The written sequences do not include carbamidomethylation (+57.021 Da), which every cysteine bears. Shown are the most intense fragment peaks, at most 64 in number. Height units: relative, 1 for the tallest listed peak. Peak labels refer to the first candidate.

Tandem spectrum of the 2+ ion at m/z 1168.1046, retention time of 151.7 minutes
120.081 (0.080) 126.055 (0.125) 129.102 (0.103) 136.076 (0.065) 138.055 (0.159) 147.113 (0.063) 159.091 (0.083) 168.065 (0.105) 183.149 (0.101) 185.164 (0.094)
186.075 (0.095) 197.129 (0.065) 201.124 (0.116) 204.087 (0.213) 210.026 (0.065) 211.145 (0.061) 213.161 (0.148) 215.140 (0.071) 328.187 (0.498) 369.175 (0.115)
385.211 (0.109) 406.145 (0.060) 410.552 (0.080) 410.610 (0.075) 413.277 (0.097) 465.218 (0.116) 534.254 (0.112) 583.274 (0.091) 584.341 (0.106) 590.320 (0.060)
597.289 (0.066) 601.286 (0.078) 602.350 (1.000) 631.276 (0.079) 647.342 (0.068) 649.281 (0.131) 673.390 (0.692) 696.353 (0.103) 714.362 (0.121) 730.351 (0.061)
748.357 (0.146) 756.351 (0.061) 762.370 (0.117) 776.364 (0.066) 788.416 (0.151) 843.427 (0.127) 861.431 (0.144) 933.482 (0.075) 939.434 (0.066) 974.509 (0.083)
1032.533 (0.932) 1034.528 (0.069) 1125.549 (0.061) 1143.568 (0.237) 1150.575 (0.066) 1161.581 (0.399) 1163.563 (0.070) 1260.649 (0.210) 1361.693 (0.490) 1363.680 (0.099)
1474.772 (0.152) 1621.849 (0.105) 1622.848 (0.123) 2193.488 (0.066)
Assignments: 147.113 (y1+) | 602.350 (y6+) | 673.390 (y7+) | 788.416 (y8+) | 1032.533 (y10+) | 1161.581 (y11+) | 1260.649 (y12+) | 1361.693 (y13+) | 1474.772 (y14+) | 1621.849 (y15+) | 213.161 (b2+) | 328.187 (b3+) | 714.362 (b7+) | 861.431 (b8+) | 974.509 (b9+) | 129.102 (y1-H2O+) | 584.341 (y6-H2O+) | 1143.568 (y11-H2O+) | 696.353 (b7-H2O+) | 843.427 (b8-H2O+) | 185.164 (a2+) | 197.129 (int(IT-H2O)) | 201.124 (int(TV)) | 215.140 (int(IT)) | 385.211 (int(VDIG)) | 120.081 (Imm-F) | 1622.848 (y15+ M+1)
Peptide: IVDIGSEFITVEPFDAPGSTLK, 99%
Molecular formula: C107H167N23O35
Calculated monoisotopic mass: 2334.1995 Da
Bond coverage: 12 of 21
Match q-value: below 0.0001
Protein: Unconventional myosin-VI (DPMN_128365, A0A9D4JXB7)
Protein positions: 21-42
Neutral mass: 2334.195 Da
Residues the ladder does not order: I1-V2, I4-E7, P13-F14, P17-L21

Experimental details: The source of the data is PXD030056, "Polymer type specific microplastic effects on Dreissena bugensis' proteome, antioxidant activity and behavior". Source species: Dreissena rostriformis bugensis. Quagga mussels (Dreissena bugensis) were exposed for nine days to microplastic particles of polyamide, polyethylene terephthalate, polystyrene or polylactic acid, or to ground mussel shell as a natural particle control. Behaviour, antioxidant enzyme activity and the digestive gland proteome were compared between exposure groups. Sample conditions: material: digestive gland. Protease for the digest: trypsin. The experiment used Q Exactive HF-X as its mass spectrometer.